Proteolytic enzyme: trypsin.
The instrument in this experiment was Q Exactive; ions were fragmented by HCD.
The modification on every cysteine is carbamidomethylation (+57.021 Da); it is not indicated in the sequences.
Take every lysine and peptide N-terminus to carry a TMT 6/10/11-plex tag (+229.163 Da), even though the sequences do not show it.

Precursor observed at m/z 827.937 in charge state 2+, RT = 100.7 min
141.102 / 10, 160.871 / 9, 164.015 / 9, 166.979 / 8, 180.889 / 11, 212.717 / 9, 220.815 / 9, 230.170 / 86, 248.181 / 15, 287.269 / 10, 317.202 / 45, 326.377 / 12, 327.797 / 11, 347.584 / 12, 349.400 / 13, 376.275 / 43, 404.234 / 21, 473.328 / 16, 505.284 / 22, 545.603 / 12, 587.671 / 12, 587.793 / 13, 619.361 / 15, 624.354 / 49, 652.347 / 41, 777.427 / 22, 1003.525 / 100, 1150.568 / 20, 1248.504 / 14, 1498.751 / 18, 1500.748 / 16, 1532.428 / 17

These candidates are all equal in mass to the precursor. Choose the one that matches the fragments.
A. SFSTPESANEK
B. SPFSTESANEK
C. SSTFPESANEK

C = SSTFPESANEK. Tally of matched b and y ions: 7 for A, 5 for B and 9 for C.

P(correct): 0.99
Marked peaks: y7 1003.525, intact tag 230.170, a4 624.354, b1 317.202, y1 376.275, b4 652.347, b3 505.284, y5 777.427, b2 404.234, b9 1150.568, y3 619.361